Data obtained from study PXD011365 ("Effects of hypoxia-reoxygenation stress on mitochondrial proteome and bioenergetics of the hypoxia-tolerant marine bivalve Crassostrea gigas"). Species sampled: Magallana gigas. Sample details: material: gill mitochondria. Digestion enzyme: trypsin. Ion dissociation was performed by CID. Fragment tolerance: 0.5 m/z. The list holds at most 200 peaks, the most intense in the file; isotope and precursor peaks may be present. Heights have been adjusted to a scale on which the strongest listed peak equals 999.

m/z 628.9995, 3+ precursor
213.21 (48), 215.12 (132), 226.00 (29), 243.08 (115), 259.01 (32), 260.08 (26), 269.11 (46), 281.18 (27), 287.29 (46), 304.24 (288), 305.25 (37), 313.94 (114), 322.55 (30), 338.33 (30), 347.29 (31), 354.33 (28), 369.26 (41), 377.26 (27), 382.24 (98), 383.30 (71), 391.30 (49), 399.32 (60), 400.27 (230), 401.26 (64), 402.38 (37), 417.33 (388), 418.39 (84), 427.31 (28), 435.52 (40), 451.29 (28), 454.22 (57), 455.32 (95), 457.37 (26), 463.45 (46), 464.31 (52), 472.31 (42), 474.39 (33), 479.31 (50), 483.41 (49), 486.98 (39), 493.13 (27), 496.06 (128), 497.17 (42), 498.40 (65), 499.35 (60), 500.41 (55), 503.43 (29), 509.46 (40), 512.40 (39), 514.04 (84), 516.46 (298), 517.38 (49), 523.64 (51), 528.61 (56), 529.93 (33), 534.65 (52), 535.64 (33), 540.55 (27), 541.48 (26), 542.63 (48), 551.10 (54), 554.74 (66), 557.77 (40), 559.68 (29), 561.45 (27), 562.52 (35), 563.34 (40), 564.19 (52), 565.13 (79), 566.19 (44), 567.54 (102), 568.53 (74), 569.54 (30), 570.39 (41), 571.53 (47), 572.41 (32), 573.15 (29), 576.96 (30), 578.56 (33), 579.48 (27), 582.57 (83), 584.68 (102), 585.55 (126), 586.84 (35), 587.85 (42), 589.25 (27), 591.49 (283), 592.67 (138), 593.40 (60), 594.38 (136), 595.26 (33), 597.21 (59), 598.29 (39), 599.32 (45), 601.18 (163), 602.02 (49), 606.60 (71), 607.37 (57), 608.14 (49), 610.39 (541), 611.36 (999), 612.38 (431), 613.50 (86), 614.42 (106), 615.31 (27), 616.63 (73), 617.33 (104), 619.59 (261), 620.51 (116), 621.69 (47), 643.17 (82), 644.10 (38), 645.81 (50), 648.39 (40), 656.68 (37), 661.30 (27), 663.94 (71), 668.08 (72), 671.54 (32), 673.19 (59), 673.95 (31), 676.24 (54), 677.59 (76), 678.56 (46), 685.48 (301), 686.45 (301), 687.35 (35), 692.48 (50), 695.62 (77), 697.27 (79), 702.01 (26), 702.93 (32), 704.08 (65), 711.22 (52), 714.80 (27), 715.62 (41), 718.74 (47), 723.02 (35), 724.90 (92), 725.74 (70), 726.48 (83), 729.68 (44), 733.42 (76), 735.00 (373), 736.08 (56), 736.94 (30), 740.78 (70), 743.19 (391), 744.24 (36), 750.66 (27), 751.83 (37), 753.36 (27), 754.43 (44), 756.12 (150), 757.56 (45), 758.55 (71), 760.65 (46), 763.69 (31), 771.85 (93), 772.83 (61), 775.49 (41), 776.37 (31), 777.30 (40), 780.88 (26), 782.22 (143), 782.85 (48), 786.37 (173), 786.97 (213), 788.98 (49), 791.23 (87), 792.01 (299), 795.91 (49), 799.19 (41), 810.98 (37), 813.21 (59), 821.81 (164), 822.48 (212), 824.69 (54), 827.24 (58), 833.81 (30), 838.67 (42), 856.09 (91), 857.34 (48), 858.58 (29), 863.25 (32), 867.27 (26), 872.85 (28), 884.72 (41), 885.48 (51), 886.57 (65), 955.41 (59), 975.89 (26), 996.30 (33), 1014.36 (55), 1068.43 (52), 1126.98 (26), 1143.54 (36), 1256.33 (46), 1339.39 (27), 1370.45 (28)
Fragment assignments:
m/z 304.24: y2
m/z 417.33: y3
m/z 516.46: y4
m/z 758.55: y6
m/z 686.45: y11²⁺
m/z 743.19: y12²⁺
m/z 786.37: y13²⁺
m/z 243.08: b2
m/z 643.17: b6
m/z 885.48: b8
m/z 685.48: b12²⁺
m/z 735.00: b13²⁺
m/z 856.09: b15²⁺
m/z 400.27: y3-NH3
m/z 611.36: y5-H2O
m/z 215.12: a2
m/z 418.39: y3 isotope
m/z 517.38: y4 isotope
m/z 612.38: y5-H2O isotope
m/z 644.10: b6 isotope
Shortlist:
1) (ac)-AEASLELEELEIVLER: 0.99
PTMs: acetylation on the N-terminus
Precursor error: +2.1 ppm
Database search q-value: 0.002
Neutral mass: 1883.977 Da
Order taken from the database: A1-E2, L7-E8, E9-L10, E11-I12